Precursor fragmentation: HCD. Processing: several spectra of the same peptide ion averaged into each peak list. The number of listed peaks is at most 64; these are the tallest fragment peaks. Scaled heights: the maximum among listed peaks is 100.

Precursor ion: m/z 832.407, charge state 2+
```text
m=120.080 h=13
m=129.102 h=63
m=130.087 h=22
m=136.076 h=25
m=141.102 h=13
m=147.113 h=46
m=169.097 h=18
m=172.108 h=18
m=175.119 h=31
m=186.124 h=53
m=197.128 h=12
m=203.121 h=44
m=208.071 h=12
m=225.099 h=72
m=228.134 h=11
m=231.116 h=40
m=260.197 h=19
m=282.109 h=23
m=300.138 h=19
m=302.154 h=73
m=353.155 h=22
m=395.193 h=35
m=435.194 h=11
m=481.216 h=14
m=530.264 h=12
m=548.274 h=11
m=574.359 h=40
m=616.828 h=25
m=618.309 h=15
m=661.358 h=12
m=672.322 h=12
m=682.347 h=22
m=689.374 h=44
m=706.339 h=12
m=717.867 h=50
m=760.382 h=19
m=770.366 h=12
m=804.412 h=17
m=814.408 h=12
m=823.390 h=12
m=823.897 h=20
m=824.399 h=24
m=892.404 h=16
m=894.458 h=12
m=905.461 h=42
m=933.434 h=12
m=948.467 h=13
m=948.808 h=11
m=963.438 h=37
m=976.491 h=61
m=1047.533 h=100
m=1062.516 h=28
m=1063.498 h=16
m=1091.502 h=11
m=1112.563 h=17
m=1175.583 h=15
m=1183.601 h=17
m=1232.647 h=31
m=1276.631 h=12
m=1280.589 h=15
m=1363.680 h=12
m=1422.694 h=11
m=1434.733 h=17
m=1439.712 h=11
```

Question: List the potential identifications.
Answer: SHQQAAFYIEENVK (prob. 0.99)

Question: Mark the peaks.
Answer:
| m/z | ion |
|---|---|
| 120.080 | immonium F |
| 129.102 | y1-H2O |
| 130.087 | y1-NH3 |
| 136.076 | immonium Y |
| 147.113 | y1 |
| 225.099 | b2 |
| 353.155 | b3 |
| 481.216 | b4 |
| 548.274 | y9-NH3++ |
| 618.309 | y5 |
| 770.366 | b7 |
| 823.897 | prec-NH3++ |
| 824.399 | prec-NH3++ 13C |
| 894.458 | y7 |
| 1112.563 | y9 |
| 1183.601 | y10 |
| 1422.694 | y12-NH3 |
| 1439.712 | y12 |

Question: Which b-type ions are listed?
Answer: b2, b3, b4 and b7.